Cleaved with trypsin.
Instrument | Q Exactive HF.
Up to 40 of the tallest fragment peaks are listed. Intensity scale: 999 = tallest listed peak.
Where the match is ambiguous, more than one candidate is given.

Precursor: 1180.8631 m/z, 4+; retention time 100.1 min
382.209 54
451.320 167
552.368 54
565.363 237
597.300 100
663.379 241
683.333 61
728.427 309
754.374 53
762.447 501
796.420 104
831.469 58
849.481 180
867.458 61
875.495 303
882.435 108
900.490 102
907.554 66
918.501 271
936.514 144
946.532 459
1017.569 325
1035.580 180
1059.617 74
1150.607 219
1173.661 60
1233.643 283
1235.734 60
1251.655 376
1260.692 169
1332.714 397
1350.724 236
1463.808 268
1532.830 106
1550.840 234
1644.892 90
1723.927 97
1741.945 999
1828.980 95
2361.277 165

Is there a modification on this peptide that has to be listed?
Yes. Modification entry: a TMTpro tag on the N-terminus and a TMTpro tag on K39.

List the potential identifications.
[TMTpro]-TWAVSSVDTVLSPTSPGNLSQPESFSPPSSISNIAFYNK[TMTpro] (confidence 99%)

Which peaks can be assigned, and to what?
451.320 is y1, 565.363 is y2, 728.427 is y3, 875.495 is y4, 946.532 is y5, 1059.617 is y6, 1173.661 is y7, 1260.692 is y8, 1644.892 is y12, 1741.945 is y13, 1828.980 is y14, 663.379 is b3, 762.447 is b4, 849.481 is b5, 936.514 is b6, 1035.580 is b7, 1150.607 is b8, 1251.655 is b9, 1350.724 is b10, 1463.808 is b11, 1550.840 is b12, 1723.927 is y13-H2O, 831.469 is b5-H2O, 918.501 is b6-H2O, 1017.569 is b7-H2O, 1233.643 is b9-H2O, 1332.714 is b10-H2O, 1532.830 is b12-H2O, 382.209 is int. PGNL, 597.300 is int. PGNLSQ

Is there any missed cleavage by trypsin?
Missed cleavages: none.

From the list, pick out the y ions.
y1, y2, y3, y4, y5, y6, y7, y8, y12, y13 and y14.